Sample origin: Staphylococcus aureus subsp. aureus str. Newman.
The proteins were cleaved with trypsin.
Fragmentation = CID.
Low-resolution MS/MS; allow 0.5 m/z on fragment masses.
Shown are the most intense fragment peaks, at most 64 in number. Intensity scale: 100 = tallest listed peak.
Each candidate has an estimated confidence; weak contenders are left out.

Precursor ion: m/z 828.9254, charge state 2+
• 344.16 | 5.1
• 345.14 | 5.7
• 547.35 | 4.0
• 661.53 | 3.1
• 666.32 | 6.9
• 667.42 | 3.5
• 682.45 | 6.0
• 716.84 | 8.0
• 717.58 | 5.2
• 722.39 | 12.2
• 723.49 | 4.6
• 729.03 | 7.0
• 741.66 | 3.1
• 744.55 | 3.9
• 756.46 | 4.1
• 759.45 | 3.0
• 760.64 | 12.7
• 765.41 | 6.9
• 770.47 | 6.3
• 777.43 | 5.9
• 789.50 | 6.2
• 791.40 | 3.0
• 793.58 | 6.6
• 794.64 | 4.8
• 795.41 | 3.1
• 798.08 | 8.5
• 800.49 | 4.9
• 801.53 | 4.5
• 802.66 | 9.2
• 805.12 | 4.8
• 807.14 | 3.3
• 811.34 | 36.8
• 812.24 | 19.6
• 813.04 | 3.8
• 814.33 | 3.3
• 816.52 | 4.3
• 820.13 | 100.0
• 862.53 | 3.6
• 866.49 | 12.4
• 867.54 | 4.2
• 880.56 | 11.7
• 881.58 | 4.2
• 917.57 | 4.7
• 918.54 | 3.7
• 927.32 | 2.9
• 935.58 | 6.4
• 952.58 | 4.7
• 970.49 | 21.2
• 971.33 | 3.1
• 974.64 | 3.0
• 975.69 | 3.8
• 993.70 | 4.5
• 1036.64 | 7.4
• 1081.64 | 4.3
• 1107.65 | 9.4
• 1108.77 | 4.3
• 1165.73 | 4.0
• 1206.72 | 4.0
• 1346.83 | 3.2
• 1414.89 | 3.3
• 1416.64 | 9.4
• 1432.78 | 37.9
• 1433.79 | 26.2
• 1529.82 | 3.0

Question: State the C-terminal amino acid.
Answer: Lysine (K).

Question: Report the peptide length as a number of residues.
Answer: It contains 15 residues.

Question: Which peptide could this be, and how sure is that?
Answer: HSPEVNLGTPSLMFK
Estimated confidence: confident

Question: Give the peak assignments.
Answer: [(722.39, "y6"), (723.49, "y6 13C"), (759.45, "b7-H2O"), (760.64, "y14²⁺"), (777.43, "b7"), (816.52, "b8-H2O"), (820.13, "precursor-H2O²⁺"), (862.53, "y8-H2O"), (880.56, "y8"), (881.58, "y8 13C"), (917.57, "b9-H2O"), (935.58, "b9"), (993.70, "y9"), (1107.65, "y10"), (1108.77, "y10 13C"), (1206.72, "y11"), (1432.78, "y13"), (1433.79, "y13 13C")]

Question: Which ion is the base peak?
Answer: The peak at m/z 820.13 is the ion precursor-H2O²⁺, which here means the whole peptide after loss of water.

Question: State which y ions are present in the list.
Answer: y6, y8, y9, y10, y11, y13 and y14.

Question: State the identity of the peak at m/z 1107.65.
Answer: The peak at m/z 1107.65 comes from y10, that is, the last 10 residues (NLGTPSLMFK), charge 1+.